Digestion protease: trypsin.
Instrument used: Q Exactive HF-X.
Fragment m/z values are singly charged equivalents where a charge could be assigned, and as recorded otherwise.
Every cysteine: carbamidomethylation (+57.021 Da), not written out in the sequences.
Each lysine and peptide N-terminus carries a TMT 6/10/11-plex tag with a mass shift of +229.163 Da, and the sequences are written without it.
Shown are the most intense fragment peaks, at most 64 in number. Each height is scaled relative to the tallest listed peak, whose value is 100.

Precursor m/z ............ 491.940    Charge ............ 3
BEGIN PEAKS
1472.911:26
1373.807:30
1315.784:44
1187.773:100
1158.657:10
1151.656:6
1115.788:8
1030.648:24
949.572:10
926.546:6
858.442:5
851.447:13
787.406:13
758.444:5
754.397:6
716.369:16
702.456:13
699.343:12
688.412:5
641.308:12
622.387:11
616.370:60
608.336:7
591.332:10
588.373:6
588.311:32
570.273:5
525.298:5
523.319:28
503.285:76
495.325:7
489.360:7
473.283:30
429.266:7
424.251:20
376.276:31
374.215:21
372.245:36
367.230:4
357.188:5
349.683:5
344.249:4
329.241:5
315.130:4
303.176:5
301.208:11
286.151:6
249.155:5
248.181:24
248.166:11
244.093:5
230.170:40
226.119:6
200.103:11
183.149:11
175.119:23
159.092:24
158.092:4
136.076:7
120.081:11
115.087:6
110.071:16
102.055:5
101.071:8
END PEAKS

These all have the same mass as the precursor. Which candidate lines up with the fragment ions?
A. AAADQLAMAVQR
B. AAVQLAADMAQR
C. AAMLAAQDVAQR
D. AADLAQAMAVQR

Answer: C, AAMLAAQDVAQR. Matched ions (b and y): 5 for A, 5 for B, 13 for C and 5 for D.

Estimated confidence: 0.99
Ion assignments: immonium Q = 101.071, y1-17 = 158.092, y1 = 175.119, tag ion = 230.170, y2-17 = 286.151, b1 = 301.208, y2 = 303.176, int. AQD = 315.130, a2 = 344.249, y6-18^2 = 349.683, y3-17 = 357.188, b2 = 372.245, y3 = 374.215, y4 = 473.283, b3 = 503.285, y5 = 588.311, a4 = 588.373, b4 = 616.370, y6-17 = 699.343, y6 = 716.369, b6 = 758.444, y7 = 787.406, y8 = 858.442